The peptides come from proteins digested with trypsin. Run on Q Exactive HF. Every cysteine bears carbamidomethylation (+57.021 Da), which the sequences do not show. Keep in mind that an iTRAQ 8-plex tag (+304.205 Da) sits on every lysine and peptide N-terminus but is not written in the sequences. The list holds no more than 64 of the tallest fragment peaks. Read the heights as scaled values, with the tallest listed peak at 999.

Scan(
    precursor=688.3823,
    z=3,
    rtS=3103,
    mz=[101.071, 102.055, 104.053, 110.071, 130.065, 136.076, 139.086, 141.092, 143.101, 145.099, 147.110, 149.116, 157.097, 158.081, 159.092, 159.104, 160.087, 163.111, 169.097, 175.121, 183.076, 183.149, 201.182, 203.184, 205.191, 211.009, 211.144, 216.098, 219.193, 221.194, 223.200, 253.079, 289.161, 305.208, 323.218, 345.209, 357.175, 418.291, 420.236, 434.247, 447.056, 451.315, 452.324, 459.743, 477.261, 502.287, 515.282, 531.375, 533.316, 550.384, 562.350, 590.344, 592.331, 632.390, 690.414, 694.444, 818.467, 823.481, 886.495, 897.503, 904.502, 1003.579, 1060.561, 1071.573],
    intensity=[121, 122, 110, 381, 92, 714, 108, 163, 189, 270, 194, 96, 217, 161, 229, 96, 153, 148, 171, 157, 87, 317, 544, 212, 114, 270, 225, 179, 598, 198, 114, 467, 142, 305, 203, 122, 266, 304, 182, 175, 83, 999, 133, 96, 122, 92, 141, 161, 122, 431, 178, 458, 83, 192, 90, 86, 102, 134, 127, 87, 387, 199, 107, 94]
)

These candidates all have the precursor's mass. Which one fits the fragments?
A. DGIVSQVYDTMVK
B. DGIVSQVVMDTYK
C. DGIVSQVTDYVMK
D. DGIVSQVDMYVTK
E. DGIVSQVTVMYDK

Answer: A
In terms of matched b and y ions, the counts are 9 for A, 7 for B, 7 for C, 7 for D and 7 for E.

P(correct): 0.99
Assignments: imm. Q = 101.071, imm. M = 104.053, imm. Y = 136.076, b1 = 420.236, y1 = 451.315, b2 = 477.261, y2 = 550.384, a3 = 562.350, b3 = 590.344, b6-H2O = 886.495, y5 = 897.503, b6 = 904.502, b7 = 1003.579, y6 = 1060.561